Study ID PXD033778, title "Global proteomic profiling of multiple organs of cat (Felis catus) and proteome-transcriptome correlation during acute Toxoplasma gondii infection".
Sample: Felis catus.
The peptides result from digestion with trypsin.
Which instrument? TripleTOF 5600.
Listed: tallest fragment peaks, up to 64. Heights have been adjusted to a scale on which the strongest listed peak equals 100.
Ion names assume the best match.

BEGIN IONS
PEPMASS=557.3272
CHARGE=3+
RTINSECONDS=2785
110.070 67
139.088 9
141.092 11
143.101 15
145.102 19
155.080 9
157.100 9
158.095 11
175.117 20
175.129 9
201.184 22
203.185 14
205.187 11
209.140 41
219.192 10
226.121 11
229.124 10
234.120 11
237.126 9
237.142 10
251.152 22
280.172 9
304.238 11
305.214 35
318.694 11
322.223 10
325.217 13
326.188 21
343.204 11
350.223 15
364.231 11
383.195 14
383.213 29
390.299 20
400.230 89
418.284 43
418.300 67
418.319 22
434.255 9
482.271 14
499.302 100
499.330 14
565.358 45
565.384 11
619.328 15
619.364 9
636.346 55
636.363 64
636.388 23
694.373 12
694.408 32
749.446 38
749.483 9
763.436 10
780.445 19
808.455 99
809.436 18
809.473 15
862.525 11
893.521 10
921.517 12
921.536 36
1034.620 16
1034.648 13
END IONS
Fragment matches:
mz,ion
175.117,y1 +R
343.204,y3 +PA
400.230,y4 +G
499.302,y5 +V
636.363,y6 +H
749.446,y7 +L
862.525,y8 +L
418.300,b1 +[iTRAQ8plex]-L
565.358,b2 +F
694.408,b3 +E
808.455,b4 +N
921.536,b5 +L
1034.620,b6 +L
158.095,y1-NH3
326.188,y3-NH3
482.271,y5-NH3
619.328,y6-NH3
390.299,a1
155.080,internal GP
251.152,internal LH
110.070,imm(H)
305.214,whole tag
Top candidate: [iTRAQ8plex]-LFENLLHVGPAR (confidence 99%)
Modified residues: an iTRAQ 8-plex tag on the N-terminus
Elemental formula: C70[13C]7H124N21[15N]O19
Precursor mass error: -1.2 ppm
Explained intensity: 57%
Bond coverage: 10 of 11
Source protein: KASH domain-containing protein (SYNE3, A0ABI7XMI5)
Location: 986-997
Measured neutral mass: 1668.960 Da
Residues whose order the peaks leave open: P10-A11